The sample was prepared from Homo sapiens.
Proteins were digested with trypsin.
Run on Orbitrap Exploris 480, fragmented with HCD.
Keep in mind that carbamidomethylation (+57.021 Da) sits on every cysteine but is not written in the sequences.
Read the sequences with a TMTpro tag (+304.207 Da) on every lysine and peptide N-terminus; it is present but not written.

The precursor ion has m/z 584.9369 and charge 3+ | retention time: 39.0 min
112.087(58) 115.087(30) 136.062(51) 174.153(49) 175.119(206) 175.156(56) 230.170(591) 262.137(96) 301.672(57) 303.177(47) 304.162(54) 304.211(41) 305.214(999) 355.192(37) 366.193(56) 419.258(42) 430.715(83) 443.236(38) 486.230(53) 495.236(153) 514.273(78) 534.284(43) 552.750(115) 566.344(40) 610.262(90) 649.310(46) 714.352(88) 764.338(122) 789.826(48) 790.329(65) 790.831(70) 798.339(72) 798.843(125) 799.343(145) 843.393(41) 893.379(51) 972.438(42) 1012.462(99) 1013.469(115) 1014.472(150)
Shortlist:
- NDDDEEEAARER - high
Calculated mass: 1751.7883 Da
Mass error: +0.3 ppm
Intensity explained: 57%
Bond coverage: 9 of 11
Source protein: Caldesmon (CALD1, Q05682)
Protein positions: 30-41
Species: Homo sapiens
Residues whose order the peaks leave open: A8-R10
Fragment ions: 305.214 tag ion; 175.119 y1; 495.236 y8^2+; 764.338 b4; 552.750 y9^2+; 610.262 y10^2+; 714.352 y6-NH3; 430.715 y7^2+; 514.273 y4-NH3; 112.087 R-NH3 immonium; 301.672 y5^2+; 366.193 y6^2+; 304.162 y2; 486.230 y8-H2O^2+; 893.379 b5; 649.310 b3; 534.284 b2; 972.438 y8-NH3; 419.258 b1; 843.393 y7-NH3; 443.236 y3-NH3